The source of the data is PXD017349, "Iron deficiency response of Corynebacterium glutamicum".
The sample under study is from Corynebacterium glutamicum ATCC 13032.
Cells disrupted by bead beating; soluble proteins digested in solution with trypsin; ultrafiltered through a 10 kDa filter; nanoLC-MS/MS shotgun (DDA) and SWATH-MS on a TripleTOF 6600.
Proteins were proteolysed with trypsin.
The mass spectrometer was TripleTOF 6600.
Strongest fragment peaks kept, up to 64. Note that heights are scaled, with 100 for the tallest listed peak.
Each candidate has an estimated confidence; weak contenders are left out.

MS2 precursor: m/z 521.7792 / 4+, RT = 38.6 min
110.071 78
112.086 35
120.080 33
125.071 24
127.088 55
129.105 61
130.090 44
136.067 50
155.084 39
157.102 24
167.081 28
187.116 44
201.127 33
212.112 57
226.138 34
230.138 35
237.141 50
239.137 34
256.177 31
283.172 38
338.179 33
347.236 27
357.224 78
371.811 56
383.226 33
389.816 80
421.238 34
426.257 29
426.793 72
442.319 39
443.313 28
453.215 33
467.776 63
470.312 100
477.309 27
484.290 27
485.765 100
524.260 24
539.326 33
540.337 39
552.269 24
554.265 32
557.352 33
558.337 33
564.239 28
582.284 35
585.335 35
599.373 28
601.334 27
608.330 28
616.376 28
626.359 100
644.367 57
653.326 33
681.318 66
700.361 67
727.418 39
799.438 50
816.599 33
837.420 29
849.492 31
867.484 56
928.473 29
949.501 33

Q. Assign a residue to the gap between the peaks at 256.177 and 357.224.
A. The observed gap, 101.047, agrees with the residue mass of threonine (T), 101.048.

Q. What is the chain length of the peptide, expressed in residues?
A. Peptide length = 20 residues.

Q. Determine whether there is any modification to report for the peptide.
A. No, nothing to report.

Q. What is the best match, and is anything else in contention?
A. RVTLSSTTGPGVEVDTHVTK, 99%

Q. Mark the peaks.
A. {"imm(H)": 110.071, "imm(R-NH3)": 112.086, "b2-NH3++": 120.080, "b2": 256.177, "y3": 347.236, "b3": 357.224, "b4": 470.312, "y4": 484.290, "b5-H2O": 539.326, "y5": 585.335, "a6": 616.376, "b6-H2O": 626.359, "b6": 644.367, "y6": 700.361, "b7-H2O": 727.418, "y7": 799.438, "y8": 928.473}

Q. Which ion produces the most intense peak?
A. That peak, m/z 626.359, is b6-H2O: the first 6 residues (RVTLSS), charge 1+ after loss of water.

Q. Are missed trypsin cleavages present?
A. 1 missed: after R1.